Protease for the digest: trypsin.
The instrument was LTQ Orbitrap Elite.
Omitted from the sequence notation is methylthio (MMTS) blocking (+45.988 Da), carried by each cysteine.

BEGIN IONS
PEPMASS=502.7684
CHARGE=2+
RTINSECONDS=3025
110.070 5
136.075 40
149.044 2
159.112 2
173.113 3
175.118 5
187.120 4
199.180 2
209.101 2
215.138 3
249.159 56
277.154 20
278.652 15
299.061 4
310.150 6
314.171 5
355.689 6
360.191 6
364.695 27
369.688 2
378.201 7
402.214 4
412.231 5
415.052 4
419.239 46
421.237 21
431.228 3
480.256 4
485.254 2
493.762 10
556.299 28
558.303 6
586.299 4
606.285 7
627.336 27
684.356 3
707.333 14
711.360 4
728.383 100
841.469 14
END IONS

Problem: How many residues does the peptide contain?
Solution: Number of residues: 8.

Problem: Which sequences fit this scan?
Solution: YLTAHPFR - 99%

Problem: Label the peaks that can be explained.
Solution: y(1) at 175.118, y(3) at 419.239, y(4) at 556.299, y(4)++ at 278.652, y(5) at 627.336, y(5)++ at 314.171, y(6) at 728.383, y(6)++ at 364.695, y(7) at 841.469, y(7)++ at 421.237, b(2) at 277.154, b(3) at 378.201, b(5) at 586.299, y(3)-NH3 at 402.214, y(6)-NH3 at 711.360, y(6)-H2O++ at 355.689, y(7)-H2O++ at 412.231, b(3)-H2O at 360.191, b(4)-H2O at 431.228, a(2) at 249.159, a(5) at 558.303, prec-H2O++ at 493.762, AH internal at 209.101, LT internal at 215.138, TAH internal at 310.150, Imm-H at 110.070, Imm-Y at 136.075

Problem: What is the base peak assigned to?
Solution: m/z 728.383 represents y(6), namely the last 6 residues (TAHPFR), charge 1+.